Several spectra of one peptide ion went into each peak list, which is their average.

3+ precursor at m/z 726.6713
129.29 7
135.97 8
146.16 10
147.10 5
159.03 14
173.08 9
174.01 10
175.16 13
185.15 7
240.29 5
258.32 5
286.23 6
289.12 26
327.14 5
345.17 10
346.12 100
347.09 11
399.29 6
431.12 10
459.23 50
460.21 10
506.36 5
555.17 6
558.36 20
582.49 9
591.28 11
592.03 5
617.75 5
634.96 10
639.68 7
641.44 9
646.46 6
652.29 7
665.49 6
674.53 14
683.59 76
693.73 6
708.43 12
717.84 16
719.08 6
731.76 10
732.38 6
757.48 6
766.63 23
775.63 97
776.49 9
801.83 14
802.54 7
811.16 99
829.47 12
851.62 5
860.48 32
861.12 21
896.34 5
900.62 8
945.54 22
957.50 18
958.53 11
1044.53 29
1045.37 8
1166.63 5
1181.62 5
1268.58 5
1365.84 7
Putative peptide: [Acetyl]-MDGLVAPSPSHSGATSGGGASHR
Match confidence: 0.99
PTMs: acetylation on the N-terminus; Calculated monoisotopic mass: 2176.9920 Da; Matched intensity: 74%; Bonds covered: 16 of 22
Interpreted peaks:
146.16,a(1)
174.01,b(1)
175.16,y(1)
289.12,b(2)
346.12,b(3)
399.29,y(3)
459.23,b(4)
460.21,b(4)+i
558.36,b(5)
582.49,y(13)-H2O²⁺
591.28,y(13)²⁺
634.96,y(14)²⁺
641.44,y(7)
674.53,y(15)-H2O²⁺
683.59,y(15)²⁺
708.43,b(7)-H2O
766.63,y(17)-H2O²⁺
775.63,y(17)²⁺
811.16,y(18)²⁺
829.47,y(9)
851.62,y(19)-H2O²⁺
860.48,y(19)²⁺
900.62,y(10)
945.54,y(21)²⁺
957.50,y(11)
958.53,y(11)+i
1044.53,y(12)
1045.37,y(12)+i
1181.62,y(13)
1268.58,y(14)

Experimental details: The sample derives from Zea mays. Fragmentation used: HCD. Fragments were measured at unit resolution, so match them within 0.5 m/z.